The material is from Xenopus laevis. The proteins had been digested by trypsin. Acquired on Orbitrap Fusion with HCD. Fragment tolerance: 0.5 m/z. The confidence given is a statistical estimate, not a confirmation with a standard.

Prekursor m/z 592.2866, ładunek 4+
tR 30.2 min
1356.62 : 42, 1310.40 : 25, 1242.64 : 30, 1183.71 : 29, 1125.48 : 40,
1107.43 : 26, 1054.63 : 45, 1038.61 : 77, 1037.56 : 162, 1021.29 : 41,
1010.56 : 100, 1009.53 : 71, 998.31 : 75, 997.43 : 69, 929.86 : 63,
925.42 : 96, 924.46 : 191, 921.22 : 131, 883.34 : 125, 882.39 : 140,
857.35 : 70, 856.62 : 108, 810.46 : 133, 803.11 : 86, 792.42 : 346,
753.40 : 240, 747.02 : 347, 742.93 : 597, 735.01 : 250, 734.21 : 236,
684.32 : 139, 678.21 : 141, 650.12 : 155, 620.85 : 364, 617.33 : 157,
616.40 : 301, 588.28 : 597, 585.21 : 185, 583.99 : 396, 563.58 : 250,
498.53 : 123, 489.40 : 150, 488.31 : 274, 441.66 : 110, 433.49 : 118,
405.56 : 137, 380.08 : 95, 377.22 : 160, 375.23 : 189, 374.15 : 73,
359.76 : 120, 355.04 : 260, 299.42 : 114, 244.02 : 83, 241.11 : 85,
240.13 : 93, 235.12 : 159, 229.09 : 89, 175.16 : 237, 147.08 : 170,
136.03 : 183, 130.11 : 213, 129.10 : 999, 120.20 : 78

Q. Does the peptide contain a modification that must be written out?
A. The answer is no.

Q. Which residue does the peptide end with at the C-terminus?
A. Arginine, written R.

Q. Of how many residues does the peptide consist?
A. The peptide is 19 residues long.

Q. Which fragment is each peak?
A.
120.20  imm. F
136.03  imm. Y
175.16  y1
240.13  b2-H2O
375.23  y3
377.22  y6 2+
441.66  b7 2+ or y7 2+
488.31  y4
563.58  y9 2+ or b9 2+
616.40  y5
617.33  y5 M+1
620.85  y10 2+
678.21  y11 2+
742.93  y12 2+ or b12 2+
747.02  y18 3+
753.40  y6
792.42  y13 2+
856.62  y14 2+
882.39  y7 or b7
929.86  y15 2+
1125.48  y9

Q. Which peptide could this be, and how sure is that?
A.
* KEYSFKVEDDENEHQLSLR 99%

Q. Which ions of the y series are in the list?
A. y1, y3, y4, y5, y6, y9, y10, y11, y13, y14, y15 and y18.